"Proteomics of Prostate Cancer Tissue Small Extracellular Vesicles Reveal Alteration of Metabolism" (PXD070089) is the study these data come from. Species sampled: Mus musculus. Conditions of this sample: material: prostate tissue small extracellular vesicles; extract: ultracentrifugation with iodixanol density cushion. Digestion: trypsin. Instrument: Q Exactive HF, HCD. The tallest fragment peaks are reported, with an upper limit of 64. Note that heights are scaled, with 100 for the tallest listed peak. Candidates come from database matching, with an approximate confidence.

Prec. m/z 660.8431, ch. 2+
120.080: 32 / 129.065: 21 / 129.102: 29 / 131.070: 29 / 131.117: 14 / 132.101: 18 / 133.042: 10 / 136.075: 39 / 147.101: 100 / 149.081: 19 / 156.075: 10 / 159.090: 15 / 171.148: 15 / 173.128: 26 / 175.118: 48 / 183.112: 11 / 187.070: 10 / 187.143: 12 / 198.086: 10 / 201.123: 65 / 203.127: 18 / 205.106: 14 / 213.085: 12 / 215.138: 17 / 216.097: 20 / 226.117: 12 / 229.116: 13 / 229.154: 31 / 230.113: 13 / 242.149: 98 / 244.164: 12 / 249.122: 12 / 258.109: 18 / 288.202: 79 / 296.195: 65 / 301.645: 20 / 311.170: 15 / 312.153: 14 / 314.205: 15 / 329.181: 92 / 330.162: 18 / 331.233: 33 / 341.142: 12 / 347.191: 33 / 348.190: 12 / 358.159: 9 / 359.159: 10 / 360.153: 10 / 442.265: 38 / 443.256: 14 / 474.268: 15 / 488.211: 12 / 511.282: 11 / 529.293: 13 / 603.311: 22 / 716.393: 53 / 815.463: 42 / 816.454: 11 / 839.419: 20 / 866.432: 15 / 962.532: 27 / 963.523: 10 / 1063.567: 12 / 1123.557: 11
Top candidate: AGETFVLEADIR
Confidence: 99%
PTMs: none | Chemical formula: C58H93N15O20 | Monoisotopic mass: 1319.6721 Da | Precursor mass error: -0.4 ppm | Intensity explained: 27% | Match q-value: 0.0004 | From protein: Titin (Ttn, A2ASS6) | Order not shown by the fragments: A1-G2, A9-D10
Annotation:
| m/z | ion |
|---|---|
| 120.08 | immonium F |
| 129.07 | b2 |
| 175.12 | y1 |
| 230.11 | a3 |
| 258.11 | b3 |
| 288.20 | y2 |
| 341.14 | b4-18 |
| 348.19 | int TFV |
| 359.16 | b4 |
| 474.27 | y4 |
| 488.21 | b5-18 |
| 603.31 | y5 |
| 716.39 | y6 |
| 815.46 | y7 |
| 962.53 | y8 |
| 1063.57 | y9 |